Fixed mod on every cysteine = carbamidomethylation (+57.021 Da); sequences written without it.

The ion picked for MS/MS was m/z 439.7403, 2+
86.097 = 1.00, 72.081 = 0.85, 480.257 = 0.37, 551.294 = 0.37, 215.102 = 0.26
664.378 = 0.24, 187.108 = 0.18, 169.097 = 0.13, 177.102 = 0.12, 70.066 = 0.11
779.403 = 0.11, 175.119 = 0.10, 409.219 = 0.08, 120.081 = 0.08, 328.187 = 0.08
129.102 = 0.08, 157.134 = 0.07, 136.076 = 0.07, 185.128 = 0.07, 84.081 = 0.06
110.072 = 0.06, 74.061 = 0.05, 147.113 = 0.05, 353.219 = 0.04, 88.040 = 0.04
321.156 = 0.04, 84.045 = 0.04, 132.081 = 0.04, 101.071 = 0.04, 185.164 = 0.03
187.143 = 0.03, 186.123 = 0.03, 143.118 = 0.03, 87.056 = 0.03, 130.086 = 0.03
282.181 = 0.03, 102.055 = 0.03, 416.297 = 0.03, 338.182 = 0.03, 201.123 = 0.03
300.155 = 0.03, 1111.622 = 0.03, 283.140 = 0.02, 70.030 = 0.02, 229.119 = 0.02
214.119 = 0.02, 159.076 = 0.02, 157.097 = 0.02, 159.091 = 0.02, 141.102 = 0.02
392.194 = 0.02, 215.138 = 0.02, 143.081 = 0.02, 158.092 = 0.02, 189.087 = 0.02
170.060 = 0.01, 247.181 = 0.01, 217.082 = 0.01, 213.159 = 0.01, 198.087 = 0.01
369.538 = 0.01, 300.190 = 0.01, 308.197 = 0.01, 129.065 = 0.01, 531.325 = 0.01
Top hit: VDLAAAYR - confident
PTMs: none; Molecular formula: C39H63N11O12; Calculated mass: 877.4658 Da; Share of listed intensity explained: 73%; Bond coverage: 7 of 7; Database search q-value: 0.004; Source protein: Class II aldolase/adducin N-terminal domain-containing protein (NEMVEDRAFT_v1g97774, A7RYC2); Species: Nematostella vectensis
Fragment matches:
m/z 175.119: y1
m/z 338.182: y2
m/z 409.219: y3
m/z 480.257: y4
m/z 551.294: y5
m/z 664.378: y6
m/z 779.403: y7
m/z 215.102: b2
m/z 328.187: b3
m/z 158.092: y1-NH3
m/z 321.156: y2-NH3
m/z 392.194: y3-NH3
m/z 187.108: a2
m/z 300.190: a3
m/z 143.081: int(AA)
m/z 157.134: int(LA-CO)
m/z 185.128: int(LA)
m/z 201.123: int(DL-CO)
m/z 214.119: int(AAA)
m/z 229.119: int(DL)
m/z 300.155: int(DLA)
m/z 72.081: imm(V)
m/z 86.097: imm(L/I)
m/z 88.040: imm(D)
m/z 136.076: imm(Y)

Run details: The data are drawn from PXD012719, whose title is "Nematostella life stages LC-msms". The sample was prepared from Nematostella vectensis. For digestion, trypsin was used. Measured on Q Exactive. Note that fragments of known charge are reported as if singly charged.